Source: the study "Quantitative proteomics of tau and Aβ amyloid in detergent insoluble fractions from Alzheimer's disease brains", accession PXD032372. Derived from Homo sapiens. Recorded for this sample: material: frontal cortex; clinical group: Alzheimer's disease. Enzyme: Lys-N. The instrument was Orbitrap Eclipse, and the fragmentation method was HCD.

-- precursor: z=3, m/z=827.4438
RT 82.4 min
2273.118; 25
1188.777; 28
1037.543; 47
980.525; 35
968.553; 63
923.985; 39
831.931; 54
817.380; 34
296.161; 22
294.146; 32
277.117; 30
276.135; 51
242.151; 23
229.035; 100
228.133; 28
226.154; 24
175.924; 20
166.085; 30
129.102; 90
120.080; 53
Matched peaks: [(166.085, "y1+ +F"), (294.146, "y2+ +Q"), (968.553, "b10+"), (831.931, "b16++"), (923.985, "b18++ +PS"), (980.525, "b19++ +L"), (1037.543, "b20++ +N"), (276.135, "y2-H2O+"), (277.117, "y2-NH3+"), (226.154, "internal PK"), (228.133, "internal NL"), (242.151, "internal LQ"), (120.080, "Imm-F")]
Assignment: KGLVNLQSGAPKPEENPSLNIQF [0.90]
Elemental formula: C110H178N30O35
Calculated mass: 2479.3071 Da
Bonds covered: 7 of 22
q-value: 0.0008
Taxon: Homo sapiens
Measured neutral mass: 2479.310 Da
Residues whose order the peaks leave open: K1-A10, P11-N16, P17-S18